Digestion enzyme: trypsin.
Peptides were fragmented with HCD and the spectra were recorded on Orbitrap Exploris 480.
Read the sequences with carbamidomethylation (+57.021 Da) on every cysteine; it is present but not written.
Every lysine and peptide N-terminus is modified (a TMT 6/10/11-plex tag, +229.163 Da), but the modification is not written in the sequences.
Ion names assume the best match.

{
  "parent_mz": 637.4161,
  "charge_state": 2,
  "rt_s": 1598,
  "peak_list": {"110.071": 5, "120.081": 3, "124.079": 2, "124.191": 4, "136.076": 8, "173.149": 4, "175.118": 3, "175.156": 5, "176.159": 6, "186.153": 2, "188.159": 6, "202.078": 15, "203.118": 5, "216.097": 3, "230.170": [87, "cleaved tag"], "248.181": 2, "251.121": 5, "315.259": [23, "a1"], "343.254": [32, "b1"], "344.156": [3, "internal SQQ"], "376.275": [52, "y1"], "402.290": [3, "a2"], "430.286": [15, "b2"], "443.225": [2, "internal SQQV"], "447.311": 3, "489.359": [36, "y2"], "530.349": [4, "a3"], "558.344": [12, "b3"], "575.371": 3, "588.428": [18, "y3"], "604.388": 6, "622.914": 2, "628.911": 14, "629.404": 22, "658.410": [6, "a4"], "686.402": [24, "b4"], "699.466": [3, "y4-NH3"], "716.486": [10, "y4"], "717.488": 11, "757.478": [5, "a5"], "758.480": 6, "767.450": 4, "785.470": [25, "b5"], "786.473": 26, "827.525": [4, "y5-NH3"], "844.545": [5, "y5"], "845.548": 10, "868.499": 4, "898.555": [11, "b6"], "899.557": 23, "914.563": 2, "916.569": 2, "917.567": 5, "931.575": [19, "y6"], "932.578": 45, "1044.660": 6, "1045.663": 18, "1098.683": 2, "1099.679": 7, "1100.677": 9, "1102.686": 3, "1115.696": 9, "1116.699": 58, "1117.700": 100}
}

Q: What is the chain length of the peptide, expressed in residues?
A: Peptide length = 7 residues.

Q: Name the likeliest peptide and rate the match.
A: LSQQVIK
Conf.: secure

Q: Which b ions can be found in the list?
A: b1, b2, b3, b4, b5 and b6.

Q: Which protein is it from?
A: Valine--tRNA ligase (valS, A0A1N7QT13, Chryseobacterium gambrini), residues 149 to 155; it is shared, with other genes numbering 1.

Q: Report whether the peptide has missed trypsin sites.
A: No missed cleavages.

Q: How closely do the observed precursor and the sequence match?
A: The theoretical value, m/z 637.4158, yields a relative error of +0.4 ppm.